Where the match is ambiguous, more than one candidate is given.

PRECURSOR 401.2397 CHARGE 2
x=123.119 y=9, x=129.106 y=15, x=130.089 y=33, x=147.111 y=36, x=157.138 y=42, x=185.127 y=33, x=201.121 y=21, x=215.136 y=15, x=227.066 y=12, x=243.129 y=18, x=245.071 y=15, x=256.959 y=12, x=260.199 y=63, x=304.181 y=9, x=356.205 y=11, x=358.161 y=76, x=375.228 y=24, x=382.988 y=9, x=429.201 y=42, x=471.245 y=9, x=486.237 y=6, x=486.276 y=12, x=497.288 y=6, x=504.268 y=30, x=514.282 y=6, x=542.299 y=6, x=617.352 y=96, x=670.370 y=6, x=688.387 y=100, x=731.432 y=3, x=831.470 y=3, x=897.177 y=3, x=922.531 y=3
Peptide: LALEDIK
Reliability: 99%
Mods: none
Elemental formula: C36H64N8O12
Calculated monoisotopic mass: 800.4644 Da
Precursor mass error: +0.6 ppm
Intensity explained: 70%
Cleavages seen: 6 of 6
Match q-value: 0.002
Measured neutral mass: 800.465 Da
Stretches of unproven order: none
Peak identities:
y1	147.111
y2	260.199
y3	375.228
y4	504.268
y5	617.352
y6	688.387
b2	185.127
y1-NH3	130.089
y6-H2O	670.370
int LED	358.161
int ALED	429.201
int LEDI	471.245

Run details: The protease used was trypsin. The mass spectrometer used for acquisition was TripleTOF 5600.